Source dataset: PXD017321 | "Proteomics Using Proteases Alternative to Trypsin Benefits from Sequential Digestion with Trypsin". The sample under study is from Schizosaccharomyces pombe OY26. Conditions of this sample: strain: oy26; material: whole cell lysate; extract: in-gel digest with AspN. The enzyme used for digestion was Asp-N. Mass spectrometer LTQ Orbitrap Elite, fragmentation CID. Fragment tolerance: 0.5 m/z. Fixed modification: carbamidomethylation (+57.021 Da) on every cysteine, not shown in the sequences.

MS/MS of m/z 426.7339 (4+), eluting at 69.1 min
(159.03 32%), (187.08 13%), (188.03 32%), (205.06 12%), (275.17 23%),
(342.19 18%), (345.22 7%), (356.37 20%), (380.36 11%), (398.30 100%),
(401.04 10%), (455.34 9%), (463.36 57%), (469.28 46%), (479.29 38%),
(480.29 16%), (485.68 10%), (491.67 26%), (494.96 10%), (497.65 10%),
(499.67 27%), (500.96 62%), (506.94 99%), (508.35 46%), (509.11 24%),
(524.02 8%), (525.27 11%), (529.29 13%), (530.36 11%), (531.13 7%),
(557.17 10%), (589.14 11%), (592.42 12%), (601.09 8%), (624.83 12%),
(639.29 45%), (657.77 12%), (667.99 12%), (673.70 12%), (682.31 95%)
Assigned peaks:
205.06 y1 +W
342.19 y2 +H
479.29 y3 +H
592.42 y4 +I
345.22 y5^2 +P
639.29 y10^2
469.28 y11^3 +K
506.94 y12^3 +L
187.08 b2 +DA
508.35 b9^2
682.31 b12^2 +PIH
500.96 b13^3 +H
159.03 W immonium
480.29 y3 13C
Proposed peptides: {"DALKFRLNGPIHHW": "almost certain"}
Modified residues: none
Share of listed intensity explained: 52%
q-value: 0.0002
From protein: Uncharacterized protein PB24D3.07c (SPAPB24D3.07c, Q9C0Y7)
Protein positions: 71-84
Neutral mass: 1702.906 Da